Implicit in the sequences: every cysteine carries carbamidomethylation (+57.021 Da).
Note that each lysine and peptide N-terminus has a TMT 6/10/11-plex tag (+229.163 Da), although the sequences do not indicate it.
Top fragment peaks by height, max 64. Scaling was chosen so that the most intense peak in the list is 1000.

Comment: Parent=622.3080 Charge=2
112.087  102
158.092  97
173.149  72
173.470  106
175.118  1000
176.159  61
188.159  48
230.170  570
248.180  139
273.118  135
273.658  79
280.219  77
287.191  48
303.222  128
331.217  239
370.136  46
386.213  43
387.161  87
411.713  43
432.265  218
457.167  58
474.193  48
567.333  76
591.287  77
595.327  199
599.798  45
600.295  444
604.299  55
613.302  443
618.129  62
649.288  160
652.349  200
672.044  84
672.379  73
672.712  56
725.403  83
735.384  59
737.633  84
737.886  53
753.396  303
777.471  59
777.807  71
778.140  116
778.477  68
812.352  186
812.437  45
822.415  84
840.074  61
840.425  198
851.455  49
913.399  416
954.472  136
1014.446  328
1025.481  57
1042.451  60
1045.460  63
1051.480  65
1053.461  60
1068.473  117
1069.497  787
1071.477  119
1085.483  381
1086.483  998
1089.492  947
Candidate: TTYGTSNDR
Conf.: 0.99
Could also be: none
Modified residues: only the fixed ones | Chemical formula: C48[13C]4H83N14[15N]O20 | Precursor error: -2.3 ppm | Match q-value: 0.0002 | Source protein: Translation initiation factor 4B-like protein (CTHT_0026950, G0S6U9) | Residues: 48-56
Ions assigned:
175.118 → y(1)
649.288 → y(6)
812.352 → y(7)
913.399 → y(8)
331.217 → b(1)
432.265 → b(2)
595.327 → b(3)
652.349 → b(4)
753.396 → b(5)
840.425 → b(6)
954.472 → b(7)
1069.497 → b(8)
158.092 → y(1)-17
273.118 → y(2)-17
387.161 → y(3)-17
474.193 → y(4)-17
735.384 → b(5)-18
822.415 → b(6)-18
1051.480 → b(8)-18
303.222 → a(1)
567.333 → a(3)
725.403 → a(5)
812.437 → a(6)
613.302 → parent-18^2
112.087 → imm R-17
230.170 → tag ion

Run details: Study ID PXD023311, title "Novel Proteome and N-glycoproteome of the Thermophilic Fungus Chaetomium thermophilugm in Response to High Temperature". The material is from Thermochaetoides thermophila. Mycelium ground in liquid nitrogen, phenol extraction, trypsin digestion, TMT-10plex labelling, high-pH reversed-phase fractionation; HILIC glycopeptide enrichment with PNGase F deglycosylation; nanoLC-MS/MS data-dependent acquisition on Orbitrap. Digestion: trypsin. Measured on Q Exactive Plus (HCD).